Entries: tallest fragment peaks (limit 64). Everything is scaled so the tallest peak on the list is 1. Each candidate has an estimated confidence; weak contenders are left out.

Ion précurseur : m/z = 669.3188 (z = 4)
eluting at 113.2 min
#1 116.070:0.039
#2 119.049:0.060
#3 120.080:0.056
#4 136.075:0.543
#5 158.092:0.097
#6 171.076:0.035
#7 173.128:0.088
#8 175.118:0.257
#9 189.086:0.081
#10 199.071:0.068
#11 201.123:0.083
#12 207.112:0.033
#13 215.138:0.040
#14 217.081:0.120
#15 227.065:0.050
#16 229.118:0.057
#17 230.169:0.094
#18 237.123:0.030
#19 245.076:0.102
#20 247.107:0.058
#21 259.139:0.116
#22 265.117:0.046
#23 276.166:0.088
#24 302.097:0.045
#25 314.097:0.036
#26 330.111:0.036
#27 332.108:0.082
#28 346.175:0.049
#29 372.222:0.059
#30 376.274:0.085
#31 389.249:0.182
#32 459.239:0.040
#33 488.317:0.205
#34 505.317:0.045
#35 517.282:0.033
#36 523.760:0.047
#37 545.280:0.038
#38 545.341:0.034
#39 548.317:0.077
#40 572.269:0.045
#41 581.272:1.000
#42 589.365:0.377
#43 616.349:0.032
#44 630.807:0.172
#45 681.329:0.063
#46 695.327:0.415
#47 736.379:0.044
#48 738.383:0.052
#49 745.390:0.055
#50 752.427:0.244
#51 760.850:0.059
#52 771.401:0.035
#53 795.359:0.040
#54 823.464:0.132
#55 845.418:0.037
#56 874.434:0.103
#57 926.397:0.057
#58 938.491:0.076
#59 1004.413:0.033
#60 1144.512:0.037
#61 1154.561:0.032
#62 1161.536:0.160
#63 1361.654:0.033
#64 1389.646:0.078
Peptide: [+229.1629]-IRC[+57.0215]EEEDVEMSEDAYTVLTR
How sure: confident
Elemental formula: C108[13C]4H181N28[15N]O42S2
Theoretical neutral mass: 2673.2465 Da
Precursor mass error: -0.1 ppm
Share of listed intensity explained: 84%
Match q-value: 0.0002
Protein's organism: Homo sapiens
Measured neutral mass: 2673.246 Da
Ion assignments: 175.118 = y1, 276.166 = y2, 389.249 = y3, 488.317 = y4, 589.365 = y5, 752.427 = y6, 823.464 = y7, 938.491 = y8, 1154.561 = y10, 459.239 = b5^2, 523.760 = b6^2, 1161.536 = b7, 581.272 = b7^2, 630.807 = b8^2, 1389.646 = b9, 695.327 = b9^2, 760.850 = b10^2, 926.397 = b13^2, 158.092 = y1-NH3, 259.139 = y2-NH3, 372.222 = y3-NH3, 771.401 = b4-NH3, 1144.512 = b7-NH3, 572.269 = b7-H2O^2, 795.359 = b11-H2O^2, 1361.654 = a9, 173.128 = int TV-CO, 189.086 = int SE-CO, 199.071 = int SE-H2O, 201.123 = int TV, 215.138 = int LT, 217.081 = int SE, 227.065 = int ED-H2O, 229.118 = int VE, 237.123 = int YT-CO, 245.076 = int ED, 247.107 = int YT-H2O, 265.117 = int YT, 314.097 = int SED-H2O, 332.108 = int SED, 136.075 = Imm-Y, 230.169 = whole tag

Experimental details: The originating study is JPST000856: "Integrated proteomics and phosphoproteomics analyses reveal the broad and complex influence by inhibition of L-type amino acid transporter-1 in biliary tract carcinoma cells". The sample was sourced from Homo sapiens. Recorded for this sample: strain: KKU-100; material: biliary tract cancer cells; extract: whole proteome. Proteins were proteolysed with trypsin. Measured on Q Exactive.